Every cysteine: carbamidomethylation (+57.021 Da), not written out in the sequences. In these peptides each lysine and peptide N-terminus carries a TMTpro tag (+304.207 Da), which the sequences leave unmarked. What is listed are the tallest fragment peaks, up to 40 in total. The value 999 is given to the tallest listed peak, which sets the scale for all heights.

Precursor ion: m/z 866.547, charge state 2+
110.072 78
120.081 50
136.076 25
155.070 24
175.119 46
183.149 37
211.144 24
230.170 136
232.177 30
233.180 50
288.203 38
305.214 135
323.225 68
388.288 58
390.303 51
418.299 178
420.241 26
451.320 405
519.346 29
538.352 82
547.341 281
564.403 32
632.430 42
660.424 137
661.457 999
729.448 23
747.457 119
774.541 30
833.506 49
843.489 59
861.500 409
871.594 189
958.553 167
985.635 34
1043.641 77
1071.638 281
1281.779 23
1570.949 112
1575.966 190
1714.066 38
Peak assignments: PI-CO internal 183.149, PI internal 211.144, tag ion 305.214, a1 390.303, b1 418.299, y1 451.320, a2 519.346, b2 547.341, y2 564.403, a3 632.430, b3 660.424, y3 661.457, b4-H2O 729.448, b4 747.457, y4 774.541, a5 833.506, b5-H2O 843.489, b5 861.500, y5 871.594, b6 958.553, y6 985.635, a7 1043.641, b7 1071.638, b9 1281.779
ID: LEISNPIPIK
ID confidence: 0.99
Elemental formula: C68[13C]14H140N14[15N]4O21
Calculated mass: 1731.0792 Da
Bonds covered: 9 of 9
Organism: Python bivittatus
Residues the ladder does not order: none

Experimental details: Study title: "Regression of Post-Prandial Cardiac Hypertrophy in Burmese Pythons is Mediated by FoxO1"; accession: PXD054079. This one is from Python bivittatus. The sample: material: heart ventricle tissue; mixed: pooled feeding timepoints (TMT multiplex). Enzyme used for proteolysis: trypsin. MS used: Q Exactive HF-X. The software merged each recognised isotope cluster into one peak at charge 1.